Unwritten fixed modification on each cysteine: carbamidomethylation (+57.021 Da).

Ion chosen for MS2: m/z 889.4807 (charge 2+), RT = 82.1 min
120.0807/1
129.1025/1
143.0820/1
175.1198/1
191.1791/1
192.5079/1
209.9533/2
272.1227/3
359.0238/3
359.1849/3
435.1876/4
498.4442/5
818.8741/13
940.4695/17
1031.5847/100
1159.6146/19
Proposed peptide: AAEYALQPLIEAGYLR - 0.90
Modifications: none
Precursor mass error: +3.3 ppm
Matched intensity: 72%
Cleavages seen: 5 of 15
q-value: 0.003
Source protein: Aldehyde dehydrogenase domain-containing protein (CHLRE_12g501050v5, A0A2K3D385)
Residues: 206-221
Protein's organism: Chlamydomonas reinhardtii
Neutral mass: 1776.947 Da
Fragment annotation: 1031.5847 is y9, 940.4695 is b9-NH3, 435.1876 is b4, 272.1227 is b3, 175.1198 is y1, 143.0820 is b2

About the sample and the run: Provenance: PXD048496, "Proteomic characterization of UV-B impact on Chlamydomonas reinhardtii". The origin of the sample is Chlamydomonas reinhardtii. Conditions of this sample: material: cells, membrane-enriched pellet; treatment: UV-B; time: 16 h; medium: High Salt Medium. For digestion, trypsin was used. Instrument: Q Exactive HF.